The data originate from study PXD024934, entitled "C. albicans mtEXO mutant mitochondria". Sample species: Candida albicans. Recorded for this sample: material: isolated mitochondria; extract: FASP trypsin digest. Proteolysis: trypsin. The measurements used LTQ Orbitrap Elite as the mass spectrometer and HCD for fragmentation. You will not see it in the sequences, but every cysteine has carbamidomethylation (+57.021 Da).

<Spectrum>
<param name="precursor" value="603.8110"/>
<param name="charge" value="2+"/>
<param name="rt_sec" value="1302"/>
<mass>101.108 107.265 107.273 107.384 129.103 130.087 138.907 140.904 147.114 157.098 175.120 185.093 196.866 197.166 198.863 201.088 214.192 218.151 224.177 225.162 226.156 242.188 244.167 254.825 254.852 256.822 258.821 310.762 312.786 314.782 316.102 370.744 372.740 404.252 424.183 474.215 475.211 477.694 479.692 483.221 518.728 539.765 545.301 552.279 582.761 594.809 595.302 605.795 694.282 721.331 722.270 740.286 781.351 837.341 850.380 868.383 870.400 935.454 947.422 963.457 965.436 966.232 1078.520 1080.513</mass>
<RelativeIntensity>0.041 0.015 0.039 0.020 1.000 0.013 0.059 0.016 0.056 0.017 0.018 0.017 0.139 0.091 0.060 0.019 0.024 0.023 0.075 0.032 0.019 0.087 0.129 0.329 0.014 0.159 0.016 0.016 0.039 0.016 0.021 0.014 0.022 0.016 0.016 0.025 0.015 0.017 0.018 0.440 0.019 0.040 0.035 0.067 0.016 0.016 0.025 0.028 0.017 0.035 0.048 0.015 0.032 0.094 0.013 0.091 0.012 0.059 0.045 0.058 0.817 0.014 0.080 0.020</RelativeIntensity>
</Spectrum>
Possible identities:
* KLPSNDASGAPK and a sodium ion in place of a proton (+21.982 Da), position not fixed by the fragments [probable, 90%]
Source protein: Peroxisomal hydratase-dehydrogenase-epimerase (FOX2, A0A1D8PJ13) | Species: Candida albicans | Measured neutral mass: 1205.607 Da
What each peak is:
* 129.103 = y1-H2O
* 965.436 = y10
* 483.221 = y10^2
* 244.167 = y2
* 868.383 = y9
* 242.188 = b2
* 1078.520 = y11
* 224.177 = b2-H2O
* 963.457 = b10
* 147.114 = y1
* 947.422 = y10-H2O
* 101.108 = a1
* 539.765 = y11^2
* 781.351 = y8
* 225.162 = b2-NH3
* 595.302 = prec-NH3^2
* 474.215 = y10-H2O^2
* 214.192 = a2
* 226.156 = y2-H2O
* 185.093 = internal PS
* 157.098 = internal PS-CO
* 594.809 = prec-H2O^2
* 130.087 = y1-NH3